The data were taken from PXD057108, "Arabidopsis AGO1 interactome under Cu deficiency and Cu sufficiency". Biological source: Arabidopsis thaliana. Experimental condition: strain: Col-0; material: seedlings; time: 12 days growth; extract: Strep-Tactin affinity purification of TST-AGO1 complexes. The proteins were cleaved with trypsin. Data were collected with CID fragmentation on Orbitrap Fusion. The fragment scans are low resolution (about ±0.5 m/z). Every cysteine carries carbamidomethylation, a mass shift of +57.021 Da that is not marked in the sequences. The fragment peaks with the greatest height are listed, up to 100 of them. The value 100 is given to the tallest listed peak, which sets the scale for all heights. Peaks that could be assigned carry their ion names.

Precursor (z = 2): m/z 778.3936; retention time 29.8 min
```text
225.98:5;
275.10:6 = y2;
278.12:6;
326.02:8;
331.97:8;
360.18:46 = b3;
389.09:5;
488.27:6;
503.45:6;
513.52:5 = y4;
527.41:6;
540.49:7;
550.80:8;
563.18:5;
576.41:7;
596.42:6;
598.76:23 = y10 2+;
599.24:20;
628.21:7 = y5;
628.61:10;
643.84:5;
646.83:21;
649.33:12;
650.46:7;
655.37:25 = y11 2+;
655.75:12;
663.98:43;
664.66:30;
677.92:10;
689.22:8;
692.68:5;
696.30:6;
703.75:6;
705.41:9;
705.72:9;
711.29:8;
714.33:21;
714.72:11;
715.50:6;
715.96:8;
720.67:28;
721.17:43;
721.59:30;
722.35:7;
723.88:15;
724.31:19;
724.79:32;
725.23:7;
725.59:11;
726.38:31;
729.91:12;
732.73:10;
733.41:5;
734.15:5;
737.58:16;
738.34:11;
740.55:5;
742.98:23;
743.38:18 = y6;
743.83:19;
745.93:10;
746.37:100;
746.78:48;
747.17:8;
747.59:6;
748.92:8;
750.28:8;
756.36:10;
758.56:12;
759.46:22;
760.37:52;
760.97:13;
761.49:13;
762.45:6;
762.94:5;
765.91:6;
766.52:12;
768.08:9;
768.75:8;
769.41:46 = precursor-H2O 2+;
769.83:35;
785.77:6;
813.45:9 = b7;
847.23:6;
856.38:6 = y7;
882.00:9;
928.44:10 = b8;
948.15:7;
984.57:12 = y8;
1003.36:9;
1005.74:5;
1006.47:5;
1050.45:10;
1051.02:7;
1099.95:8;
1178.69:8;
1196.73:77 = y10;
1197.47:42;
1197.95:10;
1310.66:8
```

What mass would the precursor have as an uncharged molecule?
Result 1554.773 Da; calc: (m/z − 1.00728) × 2.

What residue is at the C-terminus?
K (lysine).

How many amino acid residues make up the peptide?
Residue count: 13.

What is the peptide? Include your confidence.
M(+15.99)VLPDQIDDTHKK (99%)

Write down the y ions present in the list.
y2, y4, y5, y6, y7, y8, y10 and y11.

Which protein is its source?
Protein ESSENTIAL FOR POTEXVIRUS ACCUMULATION 1 (EXA1, Q9FMM3), residues 991 to 1003 (other genes whose proteins hold it: 4).

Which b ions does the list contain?
b3, b7 and b8.

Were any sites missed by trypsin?
1, on the C-terminal side of K12.